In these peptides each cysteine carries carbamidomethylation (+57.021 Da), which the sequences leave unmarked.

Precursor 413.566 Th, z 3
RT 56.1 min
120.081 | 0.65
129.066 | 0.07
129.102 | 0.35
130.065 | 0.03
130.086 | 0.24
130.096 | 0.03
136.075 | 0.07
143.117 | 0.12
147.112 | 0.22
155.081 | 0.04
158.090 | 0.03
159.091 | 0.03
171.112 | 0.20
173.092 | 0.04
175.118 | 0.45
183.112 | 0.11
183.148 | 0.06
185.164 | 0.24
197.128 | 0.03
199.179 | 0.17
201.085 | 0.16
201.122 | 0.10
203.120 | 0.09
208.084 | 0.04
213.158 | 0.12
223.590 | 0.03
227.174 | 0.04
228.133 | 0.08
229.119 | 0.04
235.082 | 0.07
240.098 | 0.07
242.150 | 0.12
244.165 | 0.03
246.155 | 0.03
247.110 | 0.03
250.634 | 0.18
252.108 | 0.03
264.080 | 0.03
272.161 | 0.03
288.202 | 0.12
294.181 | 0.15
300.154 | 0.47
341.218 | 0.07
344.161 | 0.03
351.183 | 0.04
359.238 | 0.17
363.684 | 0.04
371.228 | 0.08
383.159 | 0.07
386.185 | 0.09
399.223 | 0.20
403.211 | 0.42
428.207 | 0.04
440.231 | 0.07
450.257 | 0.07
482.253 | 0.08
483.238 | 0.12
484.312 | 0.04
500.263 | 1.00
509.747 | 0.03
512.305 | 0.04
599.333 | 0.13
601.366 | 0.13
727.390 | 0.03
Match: VAEVLQVPPMR (0.99)
Theoretical neutral mass: 1237.6853 Da; Matched intensity: 59%; Backbone bonds with an ion: 8 of 10; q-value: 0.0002; Protein: NADH dehydrogenase [ubiquinone] flavoprotein 2, mitochondrial (Ndufv2, Q9D6J6); Position in protein: 100-110; Species: Mus musculus
Annotation: 175.118 -> y1 | 403.211 -> y3 | 500.263 -> y4 | 250.634 -> y4^2+ | 599.333 -> y5 | 727.390 -> y6 | 171.112 -> b2 | 300.154 -> b3 | 399.223 -> b4 | 512.305 -> b5 | 158.090 -> y1-NH3 | 386.185 -> y3-NH3 | 482.253 -> y4-H2O | 483.238 -> y4-NH3 | 143.117 -> a2 | 272.161 -> a3 | 371.228 -> a4 | 484.312 -> a5 | 173.092 -> int(AE-CO) | 185.164 -> int(VL-CO) | 197.128 -> int(VP) | 201.085 -> int(AE) | 201.122 -> int(EV-CO) | 213.158 -> int(VL) | 228.133 -> int(QV) | 229.119 -> int(EV) | 242.150 -> int(LQ) | 294.181 -> int(VPP) | 341.218 -> int(VLQ)

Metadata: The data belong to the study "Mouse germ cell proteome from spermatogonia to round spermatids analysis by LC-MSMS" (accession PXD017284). The sample was obtained from Mus musculus. Experimental condition: material: male germ cells; fraction: fraction 4. Proteolysis was carried out with trypsin. Fragmentation by HCD; spectra measured on Q Exactive HF.